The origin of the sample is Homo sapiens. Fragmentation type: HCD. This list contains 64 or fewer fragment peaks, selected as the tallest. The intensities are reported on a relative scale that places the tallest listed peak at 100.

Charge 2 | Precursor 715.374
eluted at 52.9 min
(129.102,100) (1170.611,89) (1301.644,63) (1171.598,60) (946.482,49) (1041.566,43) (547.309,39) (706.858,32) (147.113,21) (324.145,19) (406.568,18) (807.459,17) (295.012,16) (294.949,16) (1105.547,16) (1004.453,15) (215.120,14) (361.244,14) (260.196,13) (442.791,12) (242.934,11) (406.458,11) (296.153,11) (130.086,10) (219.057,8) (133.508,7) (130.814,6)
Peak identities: 147.113 -> y1 +K, 260.196 -> y2 +L, 361.244 -> y3 +T, 547.309 -> y5 +GE, 807.459 -> y7 +FL, 1041.566 -> y9 +SF, 1170.611 -> y10 +E, 1301.644 -> y11 +M, 129.102 -> y1-H2O, 130.086 -> y1-NH3, 706.858 -> prec-NH3 2+
Possible peptides:
* KMESFFLGETLK: 0.99
PTMs: none | Monoisotopic mass: 1428.7323 Da | Explained intensity: 60% | Source protein: Endoplasmic reticulum mannosyl-oligosaccharide 1,2-alpha-mannosidase (MAN1B1, Q9UKM7) | Neutral mass: 1428.733 Da